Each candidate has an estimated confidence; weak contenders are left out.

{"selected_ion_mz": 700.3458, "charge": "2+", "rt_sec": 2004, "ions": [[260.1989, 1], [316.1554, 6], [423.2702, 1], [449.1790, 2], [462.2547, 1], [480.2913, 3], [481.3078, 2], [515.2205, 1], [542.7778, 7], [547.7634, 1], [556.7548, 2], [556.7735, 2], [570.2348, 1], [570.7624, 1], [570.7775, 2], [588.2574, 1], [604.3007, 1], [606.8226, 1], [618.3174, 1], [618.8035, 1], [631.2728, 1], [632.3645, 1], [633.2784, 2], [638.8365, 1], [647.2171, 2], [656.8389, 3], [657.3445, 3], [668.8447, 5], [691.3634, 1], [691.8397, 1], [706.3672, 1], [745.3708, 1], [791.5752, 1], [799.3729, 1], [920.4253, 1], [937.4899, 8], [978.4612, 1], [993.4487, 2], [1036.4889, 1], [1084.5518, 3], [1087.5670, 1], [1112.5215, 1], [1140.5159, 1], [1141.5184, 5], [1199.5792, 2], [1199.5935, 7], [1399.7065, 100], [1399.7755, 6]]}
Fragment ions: precursor (1399.7065) | y(8) (937.4899) | y(9)^2+ (542.7778) | b(3) (316.1554) | y(11)^2+ iso1 (657.3445) | y(4) (480.2913) | y(11)^2+ (656.8389) | y(9) (1084.5518) | y(10) (1199.5792) | a(10) (1112.5215) | b(8) (920.4253) | b(10)^2+ (570.7624) | y(3) (423.2702) | precursor-NH3^2+ (691.8397) | b(10) (1140.5159) | precursor-H2O^2+ (691.3634) | y(2) (260.1989) | b(6)-H2O (631.2728)
First choice: SLDFGERN[+0.9840]GYLK
ID confidence: 0.98
Could also be: none close
Modified residues: deamidation on N8
Elemental formula: C62H94N16O21
Precursor error: -0.6 ppm
Bond coverage: 7 of 11
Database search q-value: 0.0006
Residues the ladder does not order: G5-N8, L11-K12

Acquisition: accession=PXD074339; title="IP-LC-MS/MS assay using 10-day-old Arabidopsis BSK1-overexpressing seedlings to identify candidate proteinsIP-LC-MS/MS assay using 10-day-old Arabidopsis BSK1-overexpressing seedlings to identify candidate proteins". Taxonomy: Arabidopsis thaliana. The study seeks proteins that interact with the kinase BSK1 in Arabidopsis. Experimental condition: material: seedlings; time: 10 days; extract: anti-GFP immunoprecipitation. The proteins underwent trypsin digestion. How were the spectra acquired? On timsTOF Pro, using CID.